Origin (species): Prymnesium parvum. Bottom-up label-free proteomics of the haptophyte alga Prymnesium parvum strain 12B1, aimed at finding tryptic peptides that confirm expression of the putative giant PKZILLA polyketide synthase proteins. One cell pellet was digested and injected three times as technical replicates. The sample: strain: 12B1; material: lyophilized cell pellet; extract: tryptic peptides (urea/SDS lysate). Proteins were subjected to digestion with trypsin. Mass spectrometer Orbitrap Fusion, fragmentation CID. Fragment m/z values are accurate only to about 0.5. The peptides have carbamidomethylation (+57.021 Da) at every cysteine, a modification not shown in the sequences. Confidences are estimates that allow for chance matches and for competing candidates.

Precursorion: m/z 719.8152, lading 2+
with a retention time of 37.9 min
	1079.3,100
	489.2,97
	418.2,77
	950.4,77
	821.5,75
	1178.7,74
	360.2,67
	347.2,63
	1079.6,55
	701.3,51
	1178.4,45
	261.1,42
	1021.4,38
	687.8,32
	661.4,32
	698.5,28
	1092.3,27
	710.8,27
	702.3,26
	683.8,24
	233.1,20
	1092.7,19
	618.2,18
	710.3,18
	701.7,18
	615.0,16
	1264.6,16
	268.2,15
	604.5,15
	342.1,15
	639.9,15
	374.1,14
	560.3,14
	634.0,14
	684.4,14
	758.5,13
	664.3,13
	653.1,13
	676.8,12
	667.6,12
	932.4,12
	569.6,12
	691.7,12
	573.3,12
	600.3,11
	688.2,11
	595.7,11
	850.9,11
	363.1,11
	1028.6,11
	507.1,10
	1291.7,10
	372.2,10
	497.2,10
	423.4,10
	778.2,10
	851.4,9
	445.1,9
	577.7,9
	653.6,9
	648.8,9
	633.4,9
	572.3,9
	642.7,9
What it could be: {"M[+15.9949]IVEECTAAAGDR": 0.99}
Mods: oxidation on M1
Elemental formula: C56H95N17O23S2
Theoretical neutral mass: 1437.6228 Da
Error: -4.8 ppm
Explained intensity: 57%
From protein: phosphoenolpyruvate carboxylase (AB1Y20_013305, A0AB34IN59)
Residues: 324-336
Order not shown by the fragments: G11-D12
Ions assigned: y(10) = 1079.3; y(5) or b(4) = 489.2; y(4) = 418.2; y(9) = 950.4; y(8) = 821.5; y(11) = 1178.7; b(3) = 360.2; y(3) = 347.2; b(2) = 261.1; b(9) = 1021.4; y(7) = 661.4; precursor-H2O^2 = 710.8; a(2) = 233.1; b(10) = 1092.7; b(5) = 618.2; b(12) = 1264.6; b(3)-H2O = 342.1; y(6) = 560.3; b(8)-H2O or y(9)-H2O = 932.4; b(5)-H2O = 600.3; y(12) = 1291.7; b(6) = 778.2